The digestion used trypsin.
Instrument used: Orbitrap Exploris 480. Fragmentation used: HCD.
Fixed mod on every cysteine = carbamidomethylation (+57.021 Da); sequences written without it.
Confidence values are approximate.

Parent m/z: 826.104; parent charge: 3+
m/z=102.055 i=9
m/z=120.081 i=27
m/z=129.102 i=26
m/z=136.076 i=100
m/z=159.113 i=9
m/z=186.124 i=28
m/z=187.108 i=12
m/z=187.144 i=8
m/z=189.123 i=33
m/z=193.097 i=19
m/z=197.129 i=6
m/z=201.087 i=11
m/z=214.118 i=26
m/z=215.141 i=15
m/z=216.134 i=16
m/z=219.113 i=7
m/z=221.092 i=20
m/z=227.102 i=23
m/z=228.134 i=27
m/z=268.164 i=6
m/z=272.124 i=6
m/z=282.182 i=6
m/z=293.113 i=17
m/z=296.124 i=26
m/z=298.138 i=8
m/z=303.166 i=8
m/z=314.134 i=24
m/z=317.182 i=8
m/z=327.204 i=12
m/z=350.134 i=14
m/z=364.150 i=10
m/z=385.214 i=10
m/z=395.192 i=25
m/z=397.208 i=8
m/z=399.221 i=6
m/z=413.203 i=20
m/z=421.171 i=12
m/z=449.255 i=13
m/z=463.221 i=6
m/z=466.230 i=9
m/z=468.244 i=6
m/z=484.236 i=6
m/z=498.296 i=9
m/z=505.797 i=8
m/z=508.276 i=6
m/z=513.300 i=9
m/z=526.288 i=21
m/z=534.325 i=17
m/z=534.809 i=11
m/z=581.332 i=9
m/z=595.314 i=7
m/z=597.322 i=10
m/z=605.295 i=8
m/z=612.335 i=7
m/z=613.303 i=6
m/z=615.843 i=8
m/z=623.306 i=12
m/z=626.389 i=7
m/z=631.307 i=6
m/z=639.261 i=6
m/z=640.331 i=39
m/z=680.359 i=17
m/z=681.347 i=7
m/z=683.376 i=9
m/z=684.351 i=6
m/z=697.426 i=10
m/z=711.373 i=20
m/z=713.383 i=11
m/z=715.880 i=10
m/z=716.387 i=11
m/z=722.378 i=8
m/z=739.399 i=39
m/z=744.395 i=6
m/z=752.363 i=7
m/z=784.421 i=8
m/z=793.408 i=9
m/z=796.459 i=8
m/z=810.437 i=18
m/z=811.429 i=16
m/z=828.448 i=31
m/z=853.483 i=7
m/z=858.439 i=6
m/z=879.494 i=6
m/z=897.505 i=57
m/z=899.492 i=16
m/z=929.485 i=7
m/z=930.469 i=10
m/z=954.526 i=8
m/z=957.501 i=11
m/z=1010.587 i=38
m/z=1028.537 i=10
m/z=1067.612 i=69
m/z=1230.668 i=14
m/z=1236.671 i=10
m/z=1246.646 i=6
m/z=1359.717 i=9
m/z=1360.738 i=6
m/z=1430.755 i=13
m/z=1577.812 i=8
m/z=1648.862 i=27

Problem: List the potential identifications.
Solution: ITSKPVAEALGYEAFAPESVLNVA (99%)

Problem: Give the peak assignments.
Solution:
102.055 imm. E
120.081 imm. F
136.076 imm. Y
159.113 internal SV-CO
186.124 internal NV-CO
187.108 internal SV
187.144 a2
189.123 y2
193.097 internal GY-CO
197.129 b2-H2O
201.087 internal AE
214.118 internal NV
215.141 b2
216.134 internal SK
219.113 internal AF
221.092 internal GY
227.102 internal PE
228.134 internal LN
268.164 internal PVA
272.124 internal AEA
293.113 internal YE
296.124 internal PES-H2O
298.138 internal APE
303.166 y3
314.134 internal PES
317.182 internal TSK
327.204 internal VLN
350.134 internal GYE
364.150 internal YEA
397.208 internal PVAE
399.221 y4-NH3
413.203 internal PESV
421.171 internal GYEA
449.255 b9 2+
463.221 internal LGYE
468.244 internal PVAEA
498.296 y5-NH3
505.797 b10 2+
526.288 internal PESVL
581.332 internal PVAEAL
615.843 b12 2+
626.389 b6
640.331 internal PESVLN
680.359 b13 2+
697.426 b7
713.383 y7-H2O
715.880 b14 2+
716.387 b14 2+ iso1
810.437 y8-H2O
811.429 y8-NH3
828.448 y8
879.494 b9-H2O
897.505 b9
899.492 y9
1010.587 b10
1028.537 y10-H2O
1067.612 b11
1230.668 b12
1359.717 b13
1430.755 b14
1577.812 b15
1648.862 b16

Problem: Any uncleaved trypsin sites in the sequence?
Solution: The peptide contains none.

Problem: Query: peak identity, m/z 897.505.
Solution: That's b9 at m/z 897.505, in other words the first 9 residues (ITSKPVAEA), charge 1+.

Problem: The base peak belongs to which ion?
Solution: Ion imm. Y is the peak at m/z 136.076: the immonium ion of tyrosine.